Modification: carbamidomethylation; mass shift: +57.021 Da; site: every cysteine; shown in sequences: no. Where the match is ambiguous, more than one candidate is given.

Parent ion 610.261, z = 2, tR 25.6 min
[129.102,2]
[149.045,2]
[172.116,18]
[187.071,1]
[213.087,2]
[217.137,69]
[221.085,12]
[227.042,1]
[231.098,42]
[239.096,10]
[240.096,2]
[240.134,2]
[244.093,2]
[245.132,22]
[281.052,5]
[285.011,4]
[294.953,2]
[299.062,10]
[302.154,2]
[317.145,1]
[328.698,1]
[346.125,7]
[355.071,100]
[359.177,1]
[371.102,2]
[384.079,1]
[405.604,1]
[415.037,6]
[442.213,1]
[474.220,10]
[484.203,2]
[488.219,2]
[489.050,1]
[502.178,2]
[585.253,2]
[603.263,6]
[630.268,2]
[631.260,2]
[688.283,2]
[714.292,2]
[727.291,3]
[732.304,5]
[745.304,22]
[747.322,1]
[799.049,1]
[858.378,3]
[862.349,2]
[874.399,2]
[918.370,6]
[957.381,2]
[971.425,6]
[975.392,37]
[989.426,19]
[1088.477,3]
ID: MLGGEEEKDPD [99%]
Formula: C49H78N12O22S
Calculated mass: 1218.5074 Da
Explained intensity: 51%
Cleavages seen: 9 of 10
Source protein: Complexin-2 (CPLX2, Q6PUV4)
Residues: 19-29
Organism: Homo sapiens
Neutral mass: 1218.507 Da
Order taken from the database: P10-D11
What each peak is: 217.137 -> a2 | 231.098 -> y2 | 975.392 -> y9 | 245.132 -> b2 | 989.426 -> b9 | 474.220 -> y4 | 346.125 -> y3 | 603.263 -> y5 | 918.370 -> y8 | 732.304 -> y6 | 1088.477 -> y10 | 302.154 -> b3 | 714.292 -> y6-H2O | 957.381 -> y9-H2O | 213.087 -> y2-H2O | 874.399 -> b8 | 585.253 -> y5-H2O | 488.219 -> b5 | 244.093 -> GGE internal | 359.177 -> b4 | 187.071 -> GE internal

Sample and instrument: Taxonomy: Homo sapiens. MS2 fragmentation method: HCD.